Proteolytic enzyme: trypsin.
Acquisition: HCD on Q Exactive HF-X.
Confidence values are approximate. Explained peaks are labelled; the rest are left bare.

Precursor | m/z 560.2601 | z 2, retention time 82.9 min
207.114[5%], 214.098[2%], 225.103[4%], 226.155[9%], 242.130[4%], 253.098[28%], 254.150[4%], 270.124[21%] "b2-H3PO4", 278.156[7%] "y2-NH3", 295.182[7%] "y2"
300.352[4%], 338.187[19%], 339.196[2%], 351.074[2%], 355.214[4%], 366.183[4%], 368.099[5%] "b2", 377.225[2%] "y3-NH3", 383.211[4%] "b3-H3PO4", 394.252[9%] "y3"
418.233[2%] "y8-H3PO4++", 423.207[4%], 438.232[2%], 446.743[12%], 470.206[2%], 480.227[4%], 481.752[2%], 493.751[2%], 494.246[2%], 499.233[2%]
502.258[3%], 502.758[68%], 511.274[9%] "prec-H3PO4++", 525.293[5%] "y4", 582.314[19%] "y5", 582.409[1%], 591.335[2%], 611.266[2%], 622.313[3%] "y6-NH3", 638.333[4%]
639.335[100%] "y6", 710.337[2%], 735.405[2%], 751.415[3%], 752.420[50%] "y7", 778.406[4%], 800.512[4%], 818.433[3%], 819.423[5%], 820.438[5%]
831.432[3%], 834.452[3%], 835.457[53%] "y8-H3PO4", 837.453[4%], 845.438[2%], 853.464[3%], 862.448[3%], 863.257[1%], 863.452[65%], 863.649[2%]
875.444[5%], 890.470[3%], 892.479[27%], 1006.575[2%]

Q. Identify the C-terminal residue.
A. Arginine, R.

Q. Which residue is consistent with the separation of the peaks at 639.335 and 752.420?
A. The gap equals 113.085 and corresponds to leucine or isoleucine (L/I), which has a residue mass of 113.084.

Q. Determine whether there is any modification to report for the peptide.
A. Yes, specifically phosphorylation on T2 and a heavy SILAC label on R9.

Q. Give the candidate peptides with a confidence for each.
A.
  WT[Phospho]LGGMVNR[Label:13C(6)] | 99%

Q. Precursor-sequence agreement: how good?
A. Against the calculated m/z of 560.2592, the error is +1.5 ppm.

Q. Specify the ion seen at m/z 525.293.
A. Ion y4 is the peak at m/z 525.293: the last 4 residues (MVNR), charge 1+.

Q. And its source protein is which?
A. SH3 and PX domain-containing protein 2A (SH3PXD2A, Q5TCZ1), residues 255 to 263.

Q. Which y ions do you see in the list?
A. y2, y3, y4, y5, y6 and y7.